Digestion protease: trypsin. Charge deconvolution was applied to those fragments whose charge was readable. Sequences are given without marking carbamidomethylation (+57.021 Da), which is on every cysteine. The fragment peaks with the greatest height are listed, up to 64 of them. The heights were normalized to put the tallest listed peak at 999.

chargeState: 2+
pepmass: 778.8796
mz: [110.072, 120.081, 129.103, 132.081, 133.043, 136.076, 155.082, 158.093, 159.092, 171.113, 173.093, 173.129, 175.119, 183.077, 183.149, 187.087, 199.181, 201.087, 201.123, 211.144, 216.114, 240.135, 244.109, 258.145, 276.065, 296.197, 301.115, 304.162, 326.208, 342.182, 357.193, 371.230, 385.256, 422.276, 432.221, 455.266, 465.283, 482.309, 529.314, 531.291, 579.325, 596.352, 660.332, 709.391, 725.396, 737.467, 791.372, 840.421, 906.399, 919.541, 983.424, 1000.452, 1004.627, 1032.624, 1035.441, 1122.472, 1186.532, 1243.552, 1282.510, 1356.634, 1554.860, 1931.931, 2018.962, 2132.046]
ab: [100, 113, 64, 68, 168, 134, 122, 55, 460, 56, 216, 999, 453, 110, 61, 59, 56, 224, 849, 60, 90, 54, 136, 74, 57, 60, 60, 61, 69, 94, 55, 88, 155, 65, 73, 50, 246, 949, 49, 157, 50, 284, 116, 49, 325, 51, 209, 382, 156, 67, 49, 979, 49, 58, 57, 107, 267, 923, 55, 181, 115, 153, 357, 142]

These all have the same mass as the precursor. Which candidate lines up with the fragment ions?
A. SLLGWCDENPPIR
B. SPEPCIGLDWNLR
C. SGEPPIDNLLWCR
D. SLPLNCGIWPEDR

The answer is A. The b and y ion matches total 12 for A, 1 for B, 1 for C and 3 for D.

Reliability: near certain
Ion assignments:
133.043,imm(C(cam))
158.093,y1-NH3
159.092,imm(W)
171.113,int. LG
173.129,a2
175.119,y1
183.149,int. PI-CO
201.123,b2
211.144,int. PI
216.114,int. GW-CO
244.109,int. GW
276.065,int. CD
296.197,b3-H2O
357.193,int. LGW
371.230,b4
385.256,y3
465.283,y4-NH3
482.309,y4
579.325,y5-NH3
596.352,y5
725.396,y6
840.421,y7
983.424,y8-NH3
1000.452,y8
1186.532,y9
1243.552,y10
1356.634,y11